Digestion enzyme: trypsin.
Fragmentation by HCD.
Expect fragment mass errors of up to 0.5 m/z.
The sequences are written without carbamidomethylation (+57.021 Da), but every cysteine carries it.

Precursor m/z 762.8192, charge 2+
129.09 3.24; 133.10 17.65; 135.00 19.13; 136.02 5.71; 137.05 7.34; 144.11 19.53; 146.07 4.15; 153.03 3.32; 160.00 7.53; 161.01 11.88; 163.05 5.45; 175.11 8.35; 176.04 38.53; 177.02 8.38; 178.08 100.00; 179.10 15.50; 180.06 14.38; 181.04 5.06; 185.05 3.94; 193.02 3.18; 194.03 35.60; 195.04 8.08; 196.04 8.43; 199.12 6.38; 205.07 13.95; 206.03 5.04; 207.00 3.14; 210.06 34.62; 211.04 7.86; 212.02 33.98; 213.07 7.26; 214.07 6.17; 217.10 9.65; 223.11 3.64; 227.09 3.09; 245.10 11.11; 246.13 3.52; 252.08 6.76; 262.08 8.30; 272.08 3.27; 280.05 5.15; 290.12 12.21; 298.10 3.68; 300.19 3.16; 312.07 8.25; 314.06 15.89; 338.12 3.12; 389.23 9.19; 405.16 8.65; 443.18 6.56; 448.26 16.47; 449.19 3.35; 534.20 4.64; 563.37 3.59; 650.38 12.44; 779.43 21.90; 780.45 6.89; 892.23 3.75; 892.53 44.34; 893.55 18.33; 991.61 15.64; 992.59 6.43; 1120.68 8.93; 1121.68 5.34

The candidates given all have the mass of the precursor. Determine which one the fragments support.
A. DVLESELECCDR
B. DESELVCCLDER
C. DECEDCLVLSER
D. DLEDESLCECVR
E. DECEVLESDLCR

Option: E; peptide: DECEVLESDLCR. Number of matched b and y ions: 2 for A, 2 for B, 6 for C, 2 for D and 11 for E.

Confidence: 99%
Ion assignments: y1 at 175.11, a2 at 217.10, b2-H2O at 227.09, b2 at 245.10, b3 at 405.16, y3 at 448.26, y3 M+1 at 449.19, b4 at 534.20, y4 at 563.37, y5 at 650.38, y6 at 779.43, y6 M+1 at 780.45, y7 at 892.53, y7 M+1 at 893.55, y8 at 991.61, y8 M+1 at 992.59, y9 at 1120.68, y9 M+1 at 1121.68